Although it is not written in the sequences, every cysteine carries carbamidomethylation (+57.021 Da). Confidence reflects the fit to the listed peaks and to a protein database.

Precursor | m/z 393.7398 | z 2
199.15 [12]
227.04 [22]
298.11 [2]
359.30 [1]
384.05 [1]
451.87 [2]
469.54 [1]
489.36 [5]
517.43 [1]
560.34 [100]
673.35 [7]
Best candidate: ILAADGVK
Probability: 90%
Mods: none
Formula: C35H63N9O11
Precursor error: +0.4 ppm
Intensity explained: 94%
Backbone bonds with an ion: 3 of 7
Measured neutral mass: 785.465 Da
Order taken from the database: A4-K8
Marked peaks:
m/z 560.34: y6
m/z 227.04: b2
m/z 199.15: a2
m/z 673.35: y7
m/z 489.36: y5

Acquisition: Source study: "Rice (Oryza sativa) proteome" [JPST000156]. Sample: Oryza sativa. Tryptic digests of cultured rice cell proteins, optionally fractionated by SCX or IEF; nanoLC-MS/MS on an LTQ Orbitrap hybrid ion trap-orbitrap. Sample details: material: undifferentiated cultured cells; extract: tryptic digest. Digestion was done with trypsin. Run on LTQ Orbitrap. Low-resolution MS/MS; allow 0.5 m/z on fragment masses.